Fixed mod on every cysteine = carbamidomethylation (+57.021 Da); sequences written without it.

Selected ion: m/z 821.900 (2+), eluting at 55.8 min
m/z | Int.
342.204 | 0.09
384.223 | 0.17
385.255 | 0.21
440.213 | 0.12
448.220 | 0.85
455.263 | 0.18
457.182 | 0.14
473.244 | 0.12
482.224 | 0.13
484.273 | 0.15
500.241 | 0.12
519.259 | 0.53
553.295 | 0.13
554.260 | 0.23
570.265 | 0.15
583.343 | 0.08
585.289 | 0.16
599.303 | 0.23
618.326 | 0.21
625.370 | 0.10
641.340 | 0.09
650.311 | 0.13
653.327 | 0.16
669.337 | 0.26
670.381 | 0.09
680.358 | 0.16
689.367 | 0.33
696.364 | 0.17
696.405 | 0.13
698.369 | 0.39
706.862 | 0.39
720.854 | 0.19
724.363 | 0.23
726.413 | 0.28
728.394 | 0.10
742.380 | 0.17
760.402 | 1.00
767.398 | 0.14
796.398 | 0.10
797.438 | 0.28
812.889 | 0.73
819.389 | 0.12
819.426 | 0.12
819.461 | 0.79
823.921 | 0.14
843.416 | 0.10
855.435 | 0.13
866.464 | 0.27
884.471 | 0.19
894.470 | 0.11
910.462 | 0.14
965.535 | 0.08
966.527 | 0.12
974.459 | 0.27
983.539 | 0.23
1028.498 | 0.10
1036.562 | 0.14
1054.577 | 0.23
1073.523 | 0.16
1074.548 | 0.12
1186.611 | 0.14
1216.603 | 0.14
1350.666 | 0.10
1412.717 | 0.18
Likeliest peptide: (ac)-HNYLVMDVEDIPR (uncertain)
Observed mass: 1641.785 Da
Ion assignments:
y3: 385.26
b3: 457.18
b4: 570.27
a5: 641.34
b5: 669.34
y6: 728.39
precursor-H2O 2+: 812.89
y7: 843.42
y8: 974.46
y9: 1073.52
y10: 1186.61

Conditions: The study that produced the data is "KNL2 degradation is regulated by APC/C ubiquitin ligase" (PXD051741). The sample material stems from Arabidopsis thaliana. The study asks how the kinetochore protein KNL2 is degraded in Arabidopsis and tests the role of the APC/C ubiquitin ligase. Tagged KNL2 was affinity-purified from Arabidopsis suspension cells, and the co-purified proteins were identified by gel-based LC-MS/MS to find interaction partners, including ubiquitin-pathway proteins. Conditions of this sample: extract: IgG bead affinity purification, in-gel tryptic digest. Cleaved with trypsin. The instrument was maXis.